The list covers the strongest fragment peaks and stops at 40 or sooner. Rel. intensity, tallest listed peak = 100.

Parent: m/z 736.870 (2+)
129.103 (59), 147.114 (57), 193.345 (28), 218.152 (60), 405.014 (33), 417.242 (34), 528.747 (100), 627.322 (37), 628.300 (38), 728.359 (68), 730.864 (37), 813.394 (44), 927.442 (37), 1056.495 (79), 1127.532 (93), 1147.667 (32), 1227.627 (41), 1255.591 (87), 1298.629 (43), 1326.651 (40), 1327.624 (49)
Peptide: ARPNSTWNEAQAK
Conf.: 99%
Other possibilities: nothing close
Molecular formula: C62H97N21O21
Calculated mass: 1471.7168 Da
Source protein: Cytochrome-c oxidase (DEACI_0711, A0A8S0WEF1)
Protein's organism: Acididesulfobacillus acetoxydans
Measured neutral mass: 1471.725 Da
Peptide ends: one end was not made by the enzyme
Order not fixed by the main ion series: A1-T6, W7-N8
Marked peaks:
mz,ion
147.11,y1+
218.15,y2+
627.32,b6+
927.44,b8+
1056.50,b9+
528.75,b9++
1127.53,b10+
1255.59,b11+
628.30,b11++
129.10,y1-H2O+
728.36,p-NH3++

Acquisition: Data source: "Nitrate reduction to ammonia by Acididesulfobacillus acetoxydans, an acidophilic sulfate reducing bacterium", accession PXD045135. Species of origin: Acididesulfobacillus acetoxydans. Enzymatic digestion was performed using trypsin. Instrument and fragmentation method: Orbitrap Exploris 480, HCD.